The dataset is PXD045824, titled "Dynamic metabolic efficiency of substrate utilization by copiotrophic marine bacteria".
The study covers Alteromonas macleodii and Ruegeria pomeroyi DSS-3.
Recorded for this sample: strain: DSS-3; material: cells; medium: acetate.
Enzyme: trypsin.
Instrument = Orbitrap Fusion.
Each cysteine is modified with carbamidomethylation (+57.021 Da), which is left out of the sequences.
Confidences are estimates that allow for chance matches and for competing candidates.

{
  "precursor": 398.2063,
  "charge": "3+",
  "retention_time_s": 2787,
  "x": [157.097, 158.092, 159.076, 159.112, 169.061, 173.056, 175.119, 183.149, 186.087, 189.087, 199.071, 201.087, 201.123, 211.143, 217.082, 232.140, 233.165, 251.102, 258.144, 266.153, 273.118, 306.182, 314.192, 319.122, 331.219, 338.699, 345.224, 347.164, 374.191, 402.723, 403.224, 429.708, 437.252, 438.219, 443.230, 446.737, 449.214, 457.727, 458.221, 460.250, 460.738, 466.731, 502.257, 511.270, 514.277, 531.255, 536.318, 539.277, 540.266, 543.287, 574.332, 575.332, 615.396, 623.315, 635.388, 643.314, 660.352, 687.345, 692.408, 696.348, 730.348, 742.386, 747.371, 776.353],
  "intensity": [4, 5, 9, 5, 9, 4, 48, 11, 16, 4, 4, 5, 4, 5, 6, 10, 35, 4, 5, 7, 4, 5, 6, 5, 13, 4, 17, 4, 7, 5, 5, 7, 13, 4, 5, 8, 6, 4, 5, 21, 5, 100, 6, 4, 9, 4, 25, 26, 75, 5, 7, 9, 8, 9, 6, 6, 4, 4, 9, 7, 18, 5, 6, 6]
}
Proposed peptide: LFGQSEAERR 99%
Modified residues: none; Elemental formula: C50H81N17O17; Intensity explained: 56%; Bonds covered: 7 of 9; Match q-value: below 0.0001
What each peak is: y1 at 175.119, y2 at 331.219, y4++ at 266.153, y6 at 747.371, y6++ at 374.191, y7++ at 438.219, y8++ at 466.731, y9++ at 540.266, y1-NH3 at 158.092, y2-NH3 at 314.192, y4-NH3 at 514.277, y5-NH3 at 643.314, y6-NH3 at 730.348, y7-NH3++ at 429.708, y8-H2O++ at 457.727, y8-NH3++ at 458.221, y9-H2O++ at 531.255, a2 at 233.165, internal GQ at 186.087, internal SE-CO at 189.087, internal SE-H2O at 199.071, internal EA at 201.087, internal SE at 217.082, internal GQS at 273.118